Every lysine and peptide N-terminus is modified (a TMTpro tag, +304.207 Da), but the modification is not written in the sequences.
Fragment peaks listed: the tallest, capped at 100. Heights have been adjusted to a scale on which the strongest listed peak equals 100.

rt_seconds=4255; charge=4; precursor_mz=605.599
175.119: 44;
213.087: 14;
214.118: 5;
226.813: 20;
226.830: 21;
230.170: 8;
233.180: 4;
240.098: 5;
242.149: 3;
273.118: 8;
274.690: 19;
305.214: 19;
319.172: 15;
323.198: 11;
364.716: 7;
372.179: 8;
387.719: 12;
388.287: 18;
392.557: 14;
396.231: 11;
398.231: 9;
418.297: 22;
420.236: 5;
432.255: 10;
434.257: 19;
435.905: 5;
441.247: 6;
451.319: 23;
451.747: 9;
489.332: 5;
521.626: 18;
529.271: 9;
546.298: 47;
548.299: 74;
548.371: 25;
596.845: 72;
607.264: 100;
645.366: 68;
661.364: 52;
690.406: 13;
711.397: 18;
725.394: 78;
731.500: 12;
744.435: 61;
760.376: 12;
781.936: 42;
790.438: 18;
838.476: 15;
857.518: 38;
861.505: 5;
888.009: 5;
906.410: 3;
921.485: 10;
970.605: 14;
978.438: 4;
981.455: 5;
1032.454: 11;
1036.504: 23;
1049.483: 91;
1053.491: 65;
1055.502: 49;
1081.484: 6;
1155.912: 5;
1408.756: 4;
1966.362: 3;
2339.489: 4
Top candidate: ENPDKEQLLVVNLSGR - 0.99
Modified residues: only the fixed ones; Chemical formula: C93[13C]14H181N25[15N]4O33; Monoisotopic mass: 2418.3728 Da; Matched intensity: 50%; Bond coverage: 13 of 15; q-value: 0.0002; Precursor neutral mass: 2418.367 Da; Stretches of unproven order: P3-D4, S14-G15
Ions assigned: b7^2 at 725.394, b2 at 548.299, b5^2 at 596.845, y6 at 645.366, y7 at 744.435, b6^2 at 661.364, y5 at 546.298, y1 at 175.119, b8^2 at 781.936, y8 at 857.518, tag ion at 305.214, b1 at 434.257, y3 at 319.172, b9^2 at 838.476, y9 at 970.605, internal-PD at 213.087, internal-KEQ at 690.406, b4 at 760.376, y4 at 432.255, y5-17 at 529.271, internal-VN at 214.118, b10^2 at 888.009, internal-QL at 242.149
Apparently also in the isolation window: LADWMDR, 2+, precursor 605.81. Ions: b2 at 489.332, y4 at 607.264, b4 at 790.438, b5 at 921.485, b6 at 1036.504

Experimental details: Digested with trypsin. For these measurements the instrument was Orbitrap Fusion Lumos.